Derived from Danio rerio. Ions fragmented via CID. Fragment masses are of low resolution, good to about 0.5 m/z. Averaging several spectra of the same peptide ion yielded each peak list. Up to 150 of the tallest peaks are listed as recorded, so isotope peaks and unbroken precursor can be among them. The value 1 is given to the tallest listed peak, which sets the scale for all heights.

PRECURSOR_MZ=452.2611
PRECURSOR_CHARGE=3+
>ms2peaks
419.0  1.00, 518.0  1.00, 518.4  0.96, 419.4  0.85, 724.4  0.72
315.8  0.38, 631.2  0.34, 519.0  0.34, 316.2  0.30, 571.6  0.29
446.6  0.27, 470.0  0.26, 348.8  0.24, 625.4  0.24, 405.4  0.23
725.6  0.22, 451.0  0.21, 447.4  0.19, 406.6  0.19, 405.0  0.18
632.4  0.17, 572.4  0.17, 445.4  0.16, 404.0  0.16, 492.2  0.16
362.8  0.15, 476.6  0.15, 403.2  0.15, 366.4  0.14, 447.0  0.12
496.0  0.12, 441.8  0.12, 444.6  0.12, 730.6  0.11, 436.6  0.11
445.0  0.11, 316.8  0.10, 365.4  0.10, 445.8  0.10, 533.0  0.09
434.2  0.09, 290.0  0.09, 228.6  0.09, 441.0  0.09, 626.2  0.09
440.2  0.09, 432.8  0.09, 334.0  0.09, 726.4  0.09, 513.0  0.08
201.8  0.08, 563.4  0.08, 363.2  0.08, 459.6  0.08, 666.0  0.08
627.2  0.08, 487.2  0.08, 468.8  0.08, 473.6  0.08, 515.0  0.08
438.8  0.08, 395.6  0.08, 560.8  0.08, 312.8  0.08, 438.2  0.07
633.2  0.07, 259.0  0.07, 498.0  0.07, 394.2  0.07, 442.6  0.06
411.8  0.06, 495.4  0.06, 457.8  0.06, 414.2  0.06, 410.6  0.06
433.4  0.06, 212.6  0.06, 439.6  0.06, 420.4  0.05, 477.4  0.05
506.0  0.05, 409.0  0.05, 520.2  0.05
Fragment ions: 290.0 y2 +DR, 403.2 y3 +L, 518.0 y4 +D, 631.2 y5 +I, 440.2 b4, 625.4 b6 +GQ, 724.4 b7 +V, 362.8 b7++, 419.0 b8++ +I, 725.6 b7 13C
Top candidate: IVVQGQVIDLDR
Estimated probability: 0.99
Formula: C59H103N17O19
Calculated monoisotopic mass: 1353.7616 Da